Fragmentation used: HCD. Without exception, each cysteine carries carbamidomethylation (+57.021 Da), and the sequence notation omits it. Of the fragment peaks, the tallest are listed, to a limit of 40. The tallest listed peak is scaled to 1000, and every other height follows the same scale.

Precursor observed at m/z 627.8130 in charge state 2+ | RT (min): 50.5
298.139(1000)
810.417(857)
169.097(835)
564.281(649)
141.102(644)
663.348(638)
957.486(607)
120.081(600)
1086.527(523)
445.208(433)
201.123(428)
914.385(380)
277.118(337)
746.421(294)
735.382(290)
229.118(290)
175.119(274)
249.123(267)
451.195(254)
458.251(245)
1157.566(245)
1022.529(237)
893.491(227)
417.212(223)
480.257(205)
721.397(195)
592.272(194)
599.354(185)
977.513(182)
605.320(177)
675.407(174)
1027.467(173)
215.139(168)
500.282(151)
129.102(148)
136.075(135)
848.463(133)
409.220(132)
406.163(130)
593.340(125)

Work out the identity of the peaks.
y_1 at 175.119, y_3 at 451.195, y_4 at 564.281, y_5 at 663.348, y_6 at 810.417, y_7 at 957.486, y_8 at 1086.527, y_9 at 1157.566, b_2 at 169.097, b_3 at 298.139, b_4 at 445.208, b_5 at 592.272, y_4-CH4SO at 500.282, y_5-CH4SO at 599.354, y_6-CH4SO at 746.421, y_7-CH4SO at 893.491, y_8-CH4SO at 1022.529, a_2 at 141.102, a_4 at 417.212, int(EF-CO) at 249.123, int(EF) at 277.118, immonium F at 120.081

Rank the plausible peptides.
PAEFFVLM(+15.99)ER
Certainty: 99%

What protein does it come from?
Small ribosomal subunit protein mS26 (MRPS26, Q9BYN8), residues 50 to 59.

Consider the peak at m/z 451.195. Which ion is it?
The annotation at m/z 451.195 is y_3, which stands for the last 3 residues (MER), charge 1+.

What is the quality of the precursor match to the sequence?
Against the calculated m/z of 627.8130, the error is 0.0 ppm.